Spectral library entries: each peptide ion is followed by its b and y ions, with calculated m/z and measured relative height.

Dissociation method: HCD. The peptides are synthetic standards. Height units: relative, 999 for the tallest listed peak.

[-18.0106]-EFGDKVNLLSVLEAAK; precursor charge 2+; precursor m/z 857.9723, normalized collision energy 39
147.113/859 y1+
218.150/909 y2+
259.108/410 b2+
289.187/999 y3+
316.129/70 b3+
418.230/639 y4+
431.156/200 b4+
443.227/90 b8++
499.769/50 b9++
531.314/559 y5+
543.285/150 b10++
559.251/120 b5+
642.898/40 y12++
658.320/759 b6+
717.414/410 y7+
772.362/380 b7+
830.498/270 y8+
885.446/370 b8+
943.582/120 y9+
998.531/90 b9+
1057.625/250 y10+
1085.563/140 b10+
1156.694/120 y11+
1184.631/110 b11+
1297.715/10 b12+

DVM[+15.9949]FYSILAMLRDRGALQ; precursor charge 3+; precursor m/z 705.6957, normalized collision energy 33
147.076/100 y1+
215.103/999 b2+
260.160/40 y2+
362.138/340 b3+
464.770/20 y8++
509.206/30 b4+
530.290/20 y9++
544.320/140 y5+
565.809/50 y10++
622.351/80 y11++
659.347/30 y6+
678.893/90 y12++
722.409/440 y13++
803.940/519 y14++
877.475/599 y15++
950.992/460 y16++

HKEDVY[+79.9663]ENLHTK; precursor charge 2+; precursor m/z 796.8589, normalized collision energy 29
248.160/430 y2+
266.161/999 b2+
385.219/410 y3+
395.204/230 b3+
510.231/200 b4+
609.299/210 b5+
664.282/90 y10++
673.282/280 b10++
723.806/310 b11++
728.329/609 y11++
984.419/120 y7+
1083.487/240 y8+
1095.414/200 b8+
1198.514/270 y9+
1208.498/390 b9+
1327.557/529 y10+
1345.557/90 b10+

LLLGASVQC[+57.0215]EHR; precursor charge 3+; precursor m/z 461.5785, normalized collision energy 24
175.119/30 y1+
227.175/200 b2+
312.178/20 y2+
340.259/10 b3+
414.693/20 y6++
458.209/60 y7++
493.727/60 y8++
522.238/340 y9++
578.780/999 y10++
601.251/40 y4+
635.322/130 y11++
729.310/60 y5+
828.378/20 y6+
915.410/20 y7+
1043.469/10 y9+

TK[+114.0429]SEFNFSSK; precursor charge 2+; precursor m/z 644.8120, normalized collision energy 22
147.113/30 y1+
234.145/50 y2+
321.177/90 y3+
344.193/370 b2+
431.225/70 b3+
468.245/40 y4+
560.267/40 b4+
582.288/50 y5+
594.288/120 y9++
707.336/30 b5+
729.357/90 y6+
821.379/30 b6+
858.399/120 y7+
945.431/999 y8+
968.447/50 b7+
1055.479/40 b8+
1142.511/30 b9+